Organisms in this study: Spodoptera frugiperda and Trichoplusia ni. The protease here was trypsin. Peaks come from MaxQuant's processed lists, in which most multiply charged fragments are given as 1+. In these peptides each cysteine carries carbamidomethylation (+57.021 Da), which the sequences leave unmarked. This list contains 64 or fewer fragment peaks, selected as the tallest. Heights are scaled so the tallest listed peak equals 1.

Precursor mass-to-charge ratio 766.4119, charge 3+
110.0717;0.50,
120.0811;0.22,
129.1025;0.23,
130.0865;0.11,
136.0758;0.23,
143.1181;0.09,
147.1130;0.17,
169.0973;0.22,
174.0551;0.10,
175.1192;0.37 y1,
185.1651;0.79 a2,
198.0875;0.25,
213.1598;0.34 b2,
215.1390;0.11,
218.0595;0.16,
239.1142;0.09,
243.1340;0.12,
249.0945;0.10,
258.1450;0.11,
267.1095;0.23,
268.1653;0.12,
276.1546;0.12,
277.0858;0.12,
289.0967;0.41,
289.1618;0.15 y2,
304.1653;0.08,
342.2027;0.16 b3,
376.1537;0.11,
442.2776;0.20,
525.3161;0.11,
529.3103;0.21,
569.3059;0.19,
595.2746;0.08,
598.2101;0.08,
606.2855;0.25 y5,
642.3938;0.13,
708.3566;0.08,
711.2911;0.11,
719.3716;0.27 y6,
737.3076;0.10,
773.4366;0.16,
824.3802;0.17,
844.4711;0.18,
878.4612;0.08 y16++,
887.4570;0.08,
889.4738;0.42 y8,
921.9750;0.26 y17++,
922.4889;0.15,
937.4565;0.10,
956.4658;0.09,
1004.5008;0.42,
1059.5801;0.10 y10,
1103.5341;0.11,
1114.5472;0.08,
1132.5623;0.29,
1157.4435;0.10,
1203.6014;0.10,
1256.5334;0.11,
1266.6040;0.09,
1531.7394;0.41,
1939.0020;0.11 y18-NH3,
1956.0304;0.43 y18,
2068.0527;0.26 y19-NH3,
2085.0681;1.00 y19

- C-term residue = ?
  Arginine, symbol R.

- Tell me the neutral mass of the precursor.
  Result 2296.214 Da; calc: (m/z − 1.00728) × 3.

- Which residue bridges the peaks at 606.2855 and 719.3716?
  That is a gap of 113.0861, so it matches leucine or isoleucine (L/I) (residue mass 113.0841).

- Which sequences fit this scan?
  VIELSSRPNNQGIGILTSENR
Chance of being right: 99%

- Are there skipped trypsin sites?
  No site was missed.

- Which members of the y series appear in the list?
  y1, y2, y5, y6, y8, y10, y16, y17, y18 and y19.

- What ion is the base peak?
  You are looking at y19 at m/z 2085.0681, which corresponds to the last 19 residues (ELSSRPNNQGIGILTSENR), charge 1+.

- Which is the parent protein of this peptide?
  SFRICE_008279 (SFRICE_008279, A0A2H1WYU6, Spodoptera frugiperda), residues 255 to 275; the same sequence is also encoded elsewhere (other genes: 1).